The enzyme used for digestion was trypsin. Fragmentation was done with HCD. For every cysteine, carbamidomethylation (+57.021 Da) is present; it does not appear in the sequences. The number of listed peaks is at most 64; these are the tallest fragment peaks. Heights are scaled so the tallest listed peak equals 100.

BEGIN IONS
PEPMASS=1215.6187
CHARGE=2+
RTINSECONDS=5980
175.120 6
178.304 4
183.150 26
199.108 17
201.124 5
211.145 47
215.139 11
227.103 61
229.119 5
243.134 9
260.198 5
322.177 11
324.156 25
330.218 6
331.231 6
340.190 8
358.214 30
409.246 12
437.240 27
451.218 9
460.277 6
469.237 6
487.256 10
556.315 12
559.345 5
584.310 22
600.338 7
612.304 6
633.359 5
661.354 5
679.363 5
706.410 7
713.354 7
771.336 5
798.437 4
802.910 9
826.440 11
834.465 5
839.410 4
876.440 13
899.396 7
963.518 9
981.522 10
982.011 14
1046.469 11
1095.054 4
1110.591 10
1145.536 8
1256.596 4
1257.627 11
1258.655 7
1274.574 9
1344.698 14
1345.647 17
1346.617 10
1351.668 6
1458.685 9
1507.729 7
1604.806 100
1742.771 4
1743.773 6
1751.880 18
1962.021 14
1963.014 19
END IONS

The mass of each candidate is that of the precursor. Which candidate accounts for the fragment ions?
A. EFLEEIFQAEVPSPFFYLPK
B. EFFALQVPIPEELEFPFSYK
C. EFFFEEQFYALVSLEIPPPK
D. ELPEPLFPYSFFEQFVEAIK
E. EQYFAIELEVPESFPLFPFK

Option D: ELPEPLFPYSFFEQFVEAIK.

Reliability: 99%
Labelled peaks: 215.139 a2, 243.134 b2, 260.198 y2, 322.177 b3-H2O, 324.156 int(PEP), 331.231 y3, 340.190 b3, 358.214 int(PLF), 437.240 int(LPEP), 451.218 b4-H2O, 460.277 y4, 469.237 b4, 487.256 int(EPLF), 559.345 y5, 584.310 int(PEPLF), 661.354 b6-H2O, 679.363 b6, 706.410 y6, 771.336 int(PYSFFE), 798.437 a7, 802.910 y13²⁺, 826.440 b7, 834.465 y7, 876.440 y14²⁺, 963.518 y8, 981.522 y16²⁺, 1110.591 y9, 1257.627 y10, 1344.698 y11, 1507.729 y12, 1604.806 y13, 1751.880 y14, 1962.021 y16, 1963.014 y16 13C